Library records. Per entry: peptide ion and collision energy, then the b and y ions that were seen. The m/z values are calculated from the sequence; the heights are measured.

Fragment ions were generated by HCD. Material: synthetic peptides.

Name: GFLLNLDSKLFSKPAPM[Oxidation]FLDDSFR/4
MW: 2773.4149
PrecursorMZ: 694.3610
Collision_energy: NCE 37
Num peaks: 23
175.119 46 y1+
205.097 39 b2+
318.181 56 b3+
409.219 77 y3+
524.246 76 y4+
545.308 17 b5+
572.261 100 y9++
639.273 66 y5+
656.306 20 y11++
668.008 12 y17+++
720.353 13 y12++
752.357 39 y6+
773.419 8 b7+
789.408 10 b21+++
837.403 23 y14++
893.945 13 y15++
899.426 67 y7+
988.546 13 b9+
1001.509 11 y17++
1046.461 10 y8+
1143.514 29 y9+
1214.551 11 y10+
1311.604 61 y11+

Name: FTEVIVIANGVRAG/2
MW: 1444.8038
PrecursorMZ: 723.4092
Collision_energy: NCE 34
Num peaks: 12
249.123 27 b2+
303.178 11 y3+
378.166 38 b3+
477.234 36 b4+
573.310 35 y6+
590.318 10 b5+
644.347 62 y7+
757.432 86 y8+
856.500 100 y9+
969.584 92 y10+
1068.652 21 y11+
1197.695 22 y12+

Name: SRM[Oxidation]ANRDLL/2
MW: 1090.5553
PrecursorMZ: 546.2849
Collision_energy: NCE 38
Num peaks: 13
132.102 44 y1+
244.140 36 b2+
245.186 16 y2+
366.682 12 b6++
391.176 5 b3+
424.196 61 b7++
480.738 10 b8++
516.314 12 y4+
576.256 9 b5+
630.357 32 y5+
701.394 100 y6+
732.357 6 b6+
848.429 18 y7+

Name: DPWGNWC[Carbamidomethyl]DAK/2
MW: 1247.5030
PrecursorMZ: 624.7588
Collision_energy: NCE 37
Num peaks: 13
147.113 39 y1+
213.087 59 b2+
218.150 56 y2+
333.177 35 y3+
399.166 10 b3+
456.188 7 b4+
493.208 53 y4+
567.245 4 y9++
679.287 32 y5+
793.330 20 y6+
850.351 100 y7+
916.341 4 b7+
1036.431 43 y8+

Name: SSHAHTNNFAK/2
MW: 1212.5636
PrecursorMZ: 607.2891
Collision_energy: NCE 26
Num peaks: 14
147.113 34 y1+
218.150 35 y2+
312.130 35 b3+
383.167 38 b4+
425.184 11 b8++
498.718 41 b9++
520.257 100 y9++
563.773 11 y10++
593.304 13 y5+
694.352 17 y6+
831.411 71 y7+
902.448 44 y8+
996.428 46 b9+
1067.465 18 b10+